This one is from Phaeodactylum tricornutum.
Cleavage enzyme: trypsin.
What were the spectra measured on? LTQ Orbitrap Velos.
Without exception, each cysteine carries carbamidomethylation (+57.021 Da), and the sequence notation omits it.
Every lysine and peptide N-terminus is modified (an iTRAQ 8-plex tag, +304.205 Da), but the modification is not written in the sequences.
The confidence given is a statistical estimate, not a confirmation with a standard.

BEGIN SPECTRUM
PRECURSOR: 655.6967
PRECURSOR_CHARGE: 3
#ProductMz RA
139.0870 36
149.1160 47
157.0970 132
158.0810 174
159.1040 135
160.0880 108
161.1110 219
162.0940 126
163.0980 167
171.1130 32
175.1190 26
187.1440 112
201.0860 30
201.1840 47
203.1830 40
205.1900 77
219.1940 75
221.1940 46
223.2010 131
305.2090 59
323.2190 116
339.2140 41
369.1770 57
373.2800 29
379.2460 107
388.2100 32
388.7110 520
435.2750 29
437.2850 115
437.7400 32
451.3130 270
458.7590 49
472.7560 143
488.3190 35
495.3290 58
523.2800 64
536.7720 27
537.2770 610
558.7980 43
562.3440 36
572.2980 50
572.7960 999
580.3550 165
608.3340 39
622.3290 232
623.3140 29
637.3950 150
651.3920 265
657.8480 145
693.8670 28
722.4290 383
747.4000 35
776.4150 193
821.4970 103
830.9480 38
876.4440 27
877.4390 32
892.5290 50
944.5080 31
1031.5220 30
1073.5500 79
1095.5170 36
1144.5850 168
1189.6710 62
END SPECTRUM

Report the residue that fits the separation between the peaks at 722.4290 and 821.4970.
The residue mass of valine (V) is 99.0684, which matches the gap of 99.0680.

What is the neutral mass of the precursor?
The neutral mass is 1964.068 Da, from (m/z − 1.00728) × 3.

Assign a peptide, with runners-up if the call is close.
1) RAEDPAEAVAAEK	0.99

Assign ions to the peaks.
451.3130	y1
580.3550	y2
651.3920	y3
722.4290	y4
821.4970	y5
892.5290	y6
1189.6710	y9
776.4150	b4
388.7110	b4^2+
944.5080	b6
472.7560	b6^2+
1073.5500	b7
537.2770	b7^2+
1144.5850	b8
572.7960	b8^2+
622.3290	b9^2+
657.8480	b10^2+
562.3440	y2-18
171.1130	AV internal
201.0860	AE internal
369.1770	PAEA internal
305.2090	intact tag

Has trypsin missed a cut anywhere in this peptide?
Missed after R1; count 1.

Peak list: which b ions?
b4, b6, b7, b8, b9 and b10.

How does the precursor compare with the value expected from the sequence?
Against the calculated m/z of 655.7002, the error is -5.4 ppm.

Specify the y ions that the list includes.
y1, y2, y3, y4, y5, y6 and y9.